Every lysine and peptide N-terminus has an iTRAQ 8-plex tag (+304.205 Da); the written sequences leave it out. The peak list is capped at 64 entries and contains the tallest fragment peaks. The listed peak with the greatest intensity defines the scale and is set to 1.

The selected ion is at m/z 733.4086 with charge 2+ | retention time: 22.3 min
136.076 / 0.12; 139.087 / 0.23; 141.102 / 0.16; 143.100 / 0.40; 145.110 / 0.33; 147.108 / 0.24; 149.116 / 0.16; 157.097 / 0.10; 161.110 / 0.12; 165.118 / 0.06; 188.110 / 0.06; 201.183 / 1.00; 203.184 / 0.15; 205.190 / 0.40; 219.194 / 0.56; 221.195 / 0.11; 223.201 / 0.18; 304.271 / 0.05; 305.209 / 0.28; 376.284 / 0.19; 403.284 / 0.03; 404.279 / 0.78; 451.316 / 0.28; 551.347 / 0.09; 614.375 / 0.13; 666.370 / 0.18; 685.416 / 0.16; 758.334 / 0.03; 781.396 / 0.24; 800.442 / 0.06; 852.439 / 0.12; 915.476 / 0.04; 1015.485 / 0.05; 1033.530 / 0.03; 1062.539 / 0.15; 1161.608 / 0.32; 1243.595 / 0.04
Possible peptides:
- VFDDAYK 99%
Mods: only the fixed ones
Error: -3.2 ppm
Explained intensity: 38%
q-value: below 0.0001
Observed mass: 1464.803 Da
Residues the ladder does not order: none
Ions assigned: 404.279 [b1+]; 305.209 [whole tag]; 451.316 [y1+]; 781.396 [b4+]; 376.284 [a1+]; 666.370 [b3+]; 685.416 [y3+]; 1062.539 [y6+]; 614.375 [y2+]; 852.439 [b5+]; 136.076 [imm(Y)]; 551.347 [b2+]; 800.442 [y4+]; 1015.485 [b6+]; 915.476 [y5+]

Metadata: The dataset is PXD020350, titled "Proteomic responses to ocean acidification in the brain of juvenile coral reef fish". The analysed material came from Acanthochromis polyacanthus. Sample conditions: material: whole brain; time: juvenile, 5 weeks old; extract: protein, tryptic peptides, SCX fractionated; mixed channels: control and elevated CO2 (short-term, long-term, inter-generational) for sensitive and tolerant parental phenotypes. Protease used: trypsin. Which instrument? Q Exactive HF.